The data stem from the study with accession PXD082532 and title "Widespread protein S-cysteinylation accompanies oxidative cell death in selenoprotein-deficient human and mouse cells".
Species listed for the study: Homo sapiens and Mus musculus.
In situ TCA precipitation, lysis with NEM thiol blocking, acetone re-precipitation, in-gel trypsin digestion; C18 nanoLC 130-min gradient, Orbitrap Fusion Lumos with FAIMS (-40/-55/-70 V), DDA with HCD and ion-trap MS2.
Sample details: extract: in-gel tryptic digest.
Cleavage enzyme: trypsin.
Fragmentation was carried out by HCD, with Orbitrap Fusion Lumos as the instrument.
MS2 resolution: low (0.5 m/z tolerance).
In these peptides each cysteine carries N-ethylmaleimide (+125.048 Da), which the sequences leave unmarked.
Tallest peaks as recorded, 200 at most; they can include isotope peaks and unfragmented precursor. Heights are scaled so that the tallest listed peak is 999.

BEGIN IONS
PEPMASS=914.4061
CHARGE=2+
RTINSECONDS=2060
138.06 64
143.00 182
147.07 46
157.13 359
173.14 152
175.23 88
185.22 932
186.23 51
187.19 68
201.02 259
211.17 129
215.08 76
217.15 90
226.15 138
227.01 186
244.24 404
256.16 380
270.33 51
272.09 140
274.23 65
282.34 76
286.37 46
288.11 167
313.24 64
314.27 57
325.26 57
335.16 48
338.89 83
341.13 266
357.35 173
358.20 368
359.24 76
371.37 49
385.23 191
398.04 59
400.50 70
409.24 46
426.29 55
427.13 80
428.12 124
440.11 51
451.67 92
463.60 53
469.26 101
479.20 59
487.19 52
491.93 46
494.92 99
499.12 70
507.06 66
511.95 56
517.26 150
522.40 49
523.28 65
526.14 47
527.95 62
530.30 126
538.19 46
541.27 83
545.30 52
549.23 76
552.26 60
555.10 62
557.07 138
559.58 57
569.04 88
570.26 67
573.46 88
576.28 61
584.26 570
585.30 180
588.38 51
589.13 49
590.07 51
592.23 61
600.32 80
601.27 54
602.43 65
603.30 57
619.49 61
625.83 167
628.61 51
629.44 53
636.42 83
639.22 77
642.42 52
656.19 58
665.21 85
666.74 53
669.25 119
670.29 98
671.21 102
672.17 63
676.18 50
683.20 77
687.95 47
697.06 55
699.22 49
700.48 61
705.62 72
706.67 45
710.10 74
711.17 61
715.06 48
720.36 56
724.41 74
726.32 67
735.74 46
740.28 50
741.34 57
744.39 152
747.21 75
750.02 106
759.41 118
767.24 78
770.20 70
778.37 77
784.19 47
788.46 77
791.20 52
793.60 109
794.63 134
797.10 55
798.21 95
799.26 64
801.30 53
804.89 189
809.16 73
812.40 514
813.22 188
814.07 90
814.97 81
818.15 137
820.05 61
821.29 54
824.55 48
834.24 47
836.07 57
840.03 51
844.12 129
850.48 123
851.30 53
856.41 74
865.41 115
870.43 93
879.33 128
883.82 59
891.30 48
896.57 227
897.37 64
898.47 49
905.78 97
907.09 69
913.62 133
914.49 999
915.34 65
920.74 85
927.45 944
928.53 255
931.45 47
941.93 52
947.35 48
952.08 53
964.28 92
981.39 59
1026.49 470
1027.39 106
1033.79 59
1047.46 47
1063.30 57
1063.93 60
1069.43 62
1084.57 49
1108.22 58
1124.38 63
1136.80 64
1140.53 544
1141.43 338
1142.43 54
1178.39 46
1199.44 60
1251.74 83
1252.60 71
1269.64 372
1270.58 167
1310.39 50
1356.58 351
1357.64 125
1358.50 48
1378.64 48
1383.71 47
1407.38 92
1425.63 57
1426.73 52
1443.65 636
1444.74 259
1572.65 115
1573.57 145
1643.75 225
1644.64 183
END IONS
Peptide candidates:
- IAAESSENVDCPENPK	99%
Theoretical neutral mass: 1826.7993 Da | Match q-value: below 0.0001 | Protein's organism: Homo sapiens | Precursor neutral mass: 1826.798 Da | Order not shown by the fragments: I1-A2
Ions assigned: y1 147.07; a2 157.13; b2 185.22; y2-H2O 226.15; y2 244.24; b3 256.16; y3 358.20; y3 13C 359.24; b4 385.23; y4-H2O 469.26; y4 487.19; b6-H2O 541.27; y5 584.26; y5 13C 585.30; y6 812.40; y6 13C 813.22; y7 927.45; y7 13C 928.53; y8 1026.49; y8 13C 1027.39; y9 1140.53; y9 13C 1141.43; y10 1269.64; y10 13C 1270.58; y11 1356.58; y11 13C 1357.64; y12-H2O 1425.63; y12-H2O 13C 1426.73; y12 1443.65; y12 13C 1444.74; y13 1572.65; y14 1643.75; y14 13C 1644.64